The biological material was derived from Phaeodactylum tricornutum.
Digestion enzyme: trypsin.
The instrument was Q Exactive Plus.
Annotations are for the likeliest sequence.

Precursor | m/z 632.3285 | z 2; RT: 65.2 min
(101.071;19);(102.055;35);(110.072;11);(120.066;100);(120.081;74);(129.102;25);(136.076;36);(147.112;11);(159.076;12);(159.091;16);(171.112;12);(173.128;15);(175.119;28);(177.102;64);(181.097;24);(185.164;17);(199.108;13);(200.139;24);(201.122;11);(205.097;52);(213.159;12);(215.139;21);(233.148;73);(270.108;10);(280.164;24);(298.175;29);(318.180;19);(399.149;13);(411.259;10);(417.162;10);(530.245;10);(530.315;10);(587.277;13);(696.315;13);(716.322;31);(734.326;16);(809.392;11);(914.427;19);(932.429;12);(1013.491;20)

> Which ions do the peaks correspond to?
120.066: y1, 120.081: F immonium, 233.148: y2, 177.102: a2, 205.097: b2, 102.055: y1-18, 716.322: b7-18, 298.175: internal PTV, 181.097: internal PT-18, 280.164: internal PTV-18, 215.139: y2-18, 1013.491: b10-18, 914.427: b9-18, 318.180: b3, 185.164: internal VI-28, 734.326: b7, 173.128: internal TV-28, 587.277: b6-18, 199.108: internal PT, 213.159: internal VI, 171.112: internal LG, 159.076: internal GT, 932.429: b9, 201.122: internal TV, 530.315: y5, 411.259: internal PTVI, 417.162: internal GTEE

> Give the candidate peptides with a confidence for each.
GFLGTEEPTVIT
P(correct): 99%

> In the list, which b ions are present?
b2, b3, b7 and b9.

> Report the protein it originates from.
UDP-Glucose-Pyrophosphorylase/Phosphoglucomutase (UGP/PGM, B7GE51), residues 1046 to 1057.